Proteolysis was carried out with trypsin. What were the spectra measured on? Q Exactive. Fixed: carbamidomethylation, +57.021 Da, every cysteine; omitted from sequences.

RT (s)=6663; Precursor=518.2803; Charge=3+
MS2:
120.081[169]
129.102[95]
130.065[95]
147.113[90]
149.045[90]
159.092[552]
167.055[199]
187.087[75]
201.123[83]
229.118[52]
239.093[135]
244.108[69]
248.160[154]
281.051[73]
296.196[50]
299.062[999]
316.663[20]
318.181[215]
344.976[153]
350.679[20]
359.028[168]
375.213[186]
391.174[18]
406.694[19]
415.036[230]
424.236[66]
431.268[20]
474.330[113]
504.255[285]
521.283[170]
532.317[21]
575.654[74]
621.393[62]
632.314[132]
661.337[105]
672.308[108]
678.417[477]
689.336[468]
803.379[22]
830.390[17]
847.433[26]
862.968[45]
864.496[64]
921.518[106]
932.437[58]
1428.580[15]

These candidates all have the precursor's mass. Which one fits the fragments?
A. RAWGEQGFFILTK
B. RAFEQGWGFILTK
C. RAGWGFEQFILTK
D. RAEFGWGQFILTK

B fits best.

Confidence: 99%
Peak labels:
159.092 immonium W
678.417 y6
689.336 b6
504.255 b4
318.181 GFI internal
375.213 b3
120.081 immonium F
248.160 y2
632.314 b5
474.330 y4
672.308 b6-NH3
921.518 y8
661.337 a6
129.102 y1-H2O
147.113 y1
244.108 GW internal
424.236 y7-NH3++
864.496 y7
621.393 y5
932.437 b8
431.268 GFIL internal
316.663 b5++
391.174 WGF internal